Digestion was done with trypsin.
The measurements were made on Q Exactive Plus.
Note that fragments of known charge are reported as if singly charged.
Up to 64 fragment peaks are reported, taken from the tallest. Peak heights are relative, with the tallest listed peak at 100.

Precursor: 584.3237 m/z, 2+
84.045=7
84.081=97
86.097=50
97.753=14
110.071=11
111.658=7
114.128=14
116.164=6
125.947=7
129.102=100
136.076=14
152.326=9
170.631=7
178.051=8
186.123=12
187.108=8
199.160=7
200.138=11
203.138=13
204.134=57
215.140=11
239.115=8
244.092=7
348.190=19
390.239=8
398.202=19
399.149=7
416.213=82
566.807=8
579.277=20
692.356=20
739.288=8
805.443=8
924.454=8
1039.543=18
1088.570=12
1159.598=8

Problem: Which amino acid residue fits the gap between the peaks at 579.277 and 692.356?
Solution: The observed gap, 113.079, agrees with the residue mass of leucine or isoleucine (L/I), 113.084.

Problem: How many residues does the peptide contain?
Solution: Peptide length = 10 residues.

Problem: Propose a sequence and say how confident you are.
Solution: KAYIIYPN(+0.98)GK (almost certain, 99%)

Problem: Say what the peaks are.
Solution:
84.081,imm K-17
86.097,imm L/I
129.102,y1-18
136.076,imm Y
186.123,y2-18
187.108,y2-17
200.138,b2
204.134,y2
348.190,int. AYI
390.239,int. YII
398.202,y4-18
416.213,y4
579.277,y5
692.356,y6
805.443,y7
1039.543,y9

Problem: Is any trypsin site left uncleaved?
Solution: The peptide has 1, after K1.